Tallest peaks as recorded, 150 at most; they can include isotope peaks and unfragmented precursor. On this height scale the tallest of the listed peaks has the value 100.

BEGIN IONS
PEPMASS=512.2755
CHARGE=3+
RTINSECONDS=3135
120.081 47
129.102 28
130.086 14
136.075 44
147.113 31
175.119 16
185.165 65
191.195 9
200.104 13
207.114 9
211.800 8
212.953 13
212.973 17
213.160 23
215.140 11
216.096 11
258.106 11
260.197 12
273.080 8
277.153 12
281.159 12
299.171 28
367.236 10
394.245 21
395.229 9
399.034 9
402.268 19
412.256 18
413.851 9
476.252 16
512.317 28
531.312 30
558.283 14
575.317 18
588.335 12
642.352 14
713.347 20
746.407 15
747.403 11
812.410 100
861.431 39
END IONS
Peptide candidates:
* QAVLYVDSQEAALK (confidence 99%)
Mods: none | Chemical formula: C68H111N17O23 | Intensity explained: 57% | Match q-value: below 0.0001 | Protein match: Ketimine reductase mu-crystallin (CRYM, Q2KHX6) | Neutral mass: 1533.805 Da | Order not fixed by the main ion series: Q1-A2, S8-Q9
Annotated peaks:
129.102  y1-H2O+
130.086  y1-NH3+
136.075  imm. Y
147.113  y1+
185.165  internal-VL-CO
200.104  b2+
213.160  internal-VL
216.096  internal-SQ
258.106  internal-QE
260.197  y2+
277.153  internal-LY
281.159  b3-H2O+
299.171  b3+
394.245  b4-H2O+
395.229  b4-NH3+
402.268  y4+
412.256  b4+
531.312  y5+
575.317  b5+
642.352  y6-NH3+
746.407  y7+
861.431  y8+

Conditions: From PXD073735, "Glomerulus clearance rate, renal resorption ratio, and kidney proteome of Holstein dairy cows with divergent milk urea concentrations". Source species: Bos taurus. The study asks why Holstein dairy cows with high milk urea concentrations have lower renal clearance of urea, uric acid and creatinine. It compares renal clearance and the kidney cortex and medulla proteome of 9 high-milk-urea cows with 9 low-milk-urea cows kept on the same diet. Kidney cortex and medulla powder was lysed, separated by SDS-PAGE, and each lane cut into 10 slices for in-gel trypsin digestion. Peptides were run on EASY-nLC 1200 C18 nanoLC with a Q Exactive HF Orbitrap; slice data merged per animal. Conditions of this sample: strain: German Holstein; material: kidney cortex and medulla; medium: total mixed ration, 15% crude protein. Proteolysis was carried out with trypsin. The spectra were recorded on Q Exactive HF.